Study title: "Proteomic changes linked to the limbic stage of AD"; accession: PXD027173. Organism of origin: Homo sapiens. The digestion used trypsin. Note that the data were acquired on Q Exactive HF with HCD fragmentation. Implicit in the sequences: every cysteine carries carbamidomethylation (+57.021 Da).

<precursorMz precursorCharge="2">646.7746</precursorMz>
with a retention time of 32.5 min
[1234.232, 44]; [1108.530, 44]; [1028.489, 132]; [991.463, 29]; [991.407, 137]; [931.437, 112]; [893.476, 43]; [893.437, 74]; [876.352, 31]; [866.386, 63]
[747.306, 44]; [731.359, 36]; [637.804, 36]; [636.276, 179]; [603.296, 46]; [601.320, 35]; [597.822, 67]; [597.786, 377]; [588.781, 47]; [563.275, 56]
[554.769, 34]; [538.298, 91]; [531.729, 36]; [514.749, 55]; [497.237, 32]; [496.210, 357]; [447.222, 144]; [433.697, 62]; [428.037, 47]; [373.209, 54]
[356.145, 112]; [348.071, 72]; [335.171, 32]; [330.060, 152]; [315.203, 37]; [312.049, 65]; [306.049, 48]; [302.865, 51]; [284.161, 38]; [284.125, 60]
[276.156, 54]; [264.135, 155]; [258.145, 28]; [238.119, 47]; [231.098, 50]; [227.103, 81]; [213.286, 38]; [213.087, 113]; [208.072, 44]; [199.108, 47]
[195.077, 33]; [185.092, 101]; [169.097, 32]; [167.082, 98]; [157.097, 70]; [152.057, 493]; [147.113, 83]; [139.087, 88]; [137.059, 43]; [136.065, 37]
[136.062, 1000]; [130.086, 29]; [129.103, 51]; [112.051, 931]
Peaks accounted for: 147.11 -> y1 | 276.16 -> y2 | 373.21 -> y3 | 731.36 -> y7 | 931.44 -> y9 | 1028.49 -> y10 | 514.75 -> y10++ | 563.28 -> y11++ | 129.10 -> y1-H2O | 130.09 -> y1-NH3 | 258.15 -> y2-H2O | 167.08 -> b2-H3PO4 | 264.14 -> b3-H3PO4 | 335.17 -> b4-H3PO4 | 597.79 -> precursor-H3PO4++
Interpretation: S[Phospho]PPAEEAASPEK
Match confidence: 0.99
Modifications: phosphorylation on S1
Chemical formula: C51H82N13O24P
Calculated monoisotopic mass: 1291.5333 Da
Mass error: +1.0 ppm
Intensity explained: 19%
Backbone bonds with an ion: 7 of 11
Protein: Neurofilament heavy polypeptide (NEFH, P12036)